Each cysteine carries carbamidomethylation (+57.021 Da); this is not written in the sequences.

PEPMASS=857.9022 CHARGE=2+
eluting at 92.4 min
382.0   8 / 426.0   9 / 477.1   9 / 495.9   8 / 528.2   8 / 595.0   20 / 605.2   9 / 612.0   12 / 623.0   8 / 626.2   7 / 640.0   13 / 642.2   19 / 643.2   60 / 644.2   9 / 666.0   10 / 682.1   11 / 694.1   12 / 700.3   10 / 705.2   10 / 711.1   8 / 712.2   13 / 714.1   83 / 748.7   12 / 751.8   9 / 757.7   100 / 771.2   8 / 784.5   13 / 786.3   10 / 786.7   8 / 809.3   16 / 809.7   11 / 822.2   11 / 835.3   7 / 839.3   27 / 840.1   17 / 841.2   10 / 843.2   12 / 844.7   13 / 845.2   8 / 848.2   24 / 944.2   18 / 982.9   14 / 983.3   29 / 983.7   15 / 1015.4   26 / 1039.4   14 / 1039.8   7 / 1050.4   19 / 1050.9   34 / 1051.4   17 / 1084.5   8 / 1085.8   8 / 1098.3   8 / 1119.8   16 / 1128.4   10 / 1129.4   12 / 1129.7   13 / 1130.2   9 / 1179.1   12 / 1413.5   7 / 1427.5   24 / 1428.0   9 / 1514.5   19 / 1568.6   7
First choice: SISPSDIATMWDTYK - 0.50 / SISPSDLATMWDTYK - 0.50
These differ only by I and L, which have the same mass.
Precursor neutral mass: 1713.790 Da
Fragment annotation for the leading candidate: 682.1 [b7-18] | 700.3 [b7] | 712.2 [y5] | 714.1 [y12^2+] | 757.7 [y13^2+] | 771.2 [b8] | 843.2 [y6] | 944.2 [y7] | 1015.4 [y8] | 1128.4 [y9] | 1427.5 [y12] | 1514.5 [y13] | 1568.6 [b14]

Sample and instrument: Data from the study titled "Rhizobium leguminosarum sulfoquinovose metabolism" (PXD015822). This sample is of Rhizobium cf. leguminosarum origin. Conditions of this sample: material: whole cell lysate; treatment: sulfoquinovose. Digest: trypsin. Spectra were recorded on LTQ Orbitrap Elite using CID fragmentation. Fragment m/z values are accurate only to about 0.5.